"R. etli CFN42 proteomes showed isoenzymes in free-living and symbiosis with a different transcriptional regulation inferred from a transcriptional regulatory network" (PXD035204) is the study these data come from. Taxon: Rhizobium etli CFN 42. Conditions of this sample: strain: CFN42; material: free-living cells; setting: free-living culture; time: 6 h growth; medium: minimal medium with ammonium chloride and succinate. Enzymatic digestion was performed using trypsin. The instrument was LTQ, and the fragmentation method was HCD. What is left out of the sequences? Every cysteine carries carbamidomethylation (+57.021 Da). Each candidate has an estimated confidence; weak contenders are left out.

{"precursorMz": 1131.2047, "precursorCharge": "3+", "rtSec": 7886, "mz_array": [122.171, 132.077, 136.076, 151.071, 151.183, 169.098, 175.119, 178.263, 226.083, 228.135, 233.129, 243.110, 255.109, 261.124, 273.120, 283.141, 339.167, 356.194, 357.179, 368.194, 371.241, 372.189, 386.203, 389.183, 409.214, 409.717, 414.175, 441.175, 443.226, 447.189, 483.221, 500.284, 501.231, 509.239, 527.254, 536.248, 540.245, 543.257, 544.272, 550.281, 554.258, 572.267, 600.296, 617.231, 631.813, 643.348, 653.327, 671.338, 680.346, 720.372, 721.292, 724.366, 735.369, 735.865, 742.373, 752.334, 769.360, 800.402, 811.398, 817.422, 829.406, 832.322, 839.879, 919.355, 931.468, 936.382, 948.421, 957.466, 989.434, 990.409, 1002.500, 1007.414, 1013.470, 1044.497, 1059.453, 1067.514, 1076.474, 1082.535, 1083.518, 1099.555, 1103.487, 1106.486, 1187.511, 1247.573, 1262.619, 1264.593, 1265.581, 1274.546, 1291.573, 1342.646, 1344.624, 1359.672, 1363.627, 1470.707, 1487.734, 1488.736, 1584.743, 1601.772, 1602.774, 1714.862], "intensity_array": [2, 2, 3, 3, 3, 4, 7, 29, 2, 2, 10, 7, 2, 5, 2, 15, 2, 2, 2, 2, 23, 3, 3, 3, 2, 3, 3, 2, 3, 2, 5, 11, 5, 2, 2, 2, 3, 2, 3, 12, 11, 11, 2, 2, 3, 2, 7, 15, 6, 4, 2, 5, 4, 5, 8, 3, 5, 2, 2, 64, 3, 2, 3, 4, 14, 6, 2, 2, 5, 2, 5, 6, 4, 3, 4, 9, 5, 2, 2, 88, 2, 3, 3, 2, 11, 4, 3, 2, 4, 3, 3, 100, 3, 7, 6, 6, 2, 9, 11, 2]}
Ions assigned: 175.119: y1; 371.241: y3; 500.284: y4; 720.372: y6; 817.422: y7; 409.214: y7 2+; 931.468: y8; 1002.500: y9; 1099.555: y10; 550.281: y10 2+; 1262.619: y11; 631.813: y11 2+; 1359.672: y12; 680.346: y12 2+; 1487.734: y13; 1601.772: y14; 1714.862: y15; 357.179: b4; 501.231: b6; 572.267: b7; 671.338: b8; 742.373: b9; 829.406: b10; 957.466: b11; 1044.497: b12; 1264.593: b14; 800.402: y7-NH3; 1082.535: y10-NH3; 1342.646: y12-NH3; 1470.707: y13-NH3; 735.369: y13-H2O 2+; 1584.743: y14-NH3; 339.167: b4-H2O; 483.221: b6-H2O; 554.258: b7-H2O; 653.327: b8-H2O; 724.366: b9-H2O; 811.398: b10-H2O; 1083.518: b13-H2O; 544.272: a7; 169.098: PA internal; 228.135: LN internal; 233.129: PY-CO internal; 243.110: NQ internal; 255.109: QSG-H2O internal; 261.124: PY internal; 273.120: QSG internal; 283.141: PAN internal; 356.194: LNQ internal; 386.203: VASQ internal; 389.183: QPY internal; 447.189: PGYE internal; 543.257: PYPAN internal; 136.076: imm. Y; 735.865: y13-H2O 2+ isotope; 1488.736: y13 isotope; 1602.774: y14 isotope
Likeliest peptide: ADLGGSAVASQSGYGGNNALNQPYPANPGYEPVR - 99%
Calculated monoisotopic mass: 3390.5865 Da
Precursor mass error: +1.7 ppm
Intensity explained: 78%
Backbone bonds with an ion: 22 of 33
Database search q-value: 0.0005
Protein match: Lipoprotein protein (lppB, Q2K964)
Protein positions: 67-100
Species: Rhizobium etli
Order not shown by the fragments: A1-G4, G5-S6, G13-Y14, G15-A19, G29-Y30, P32-V33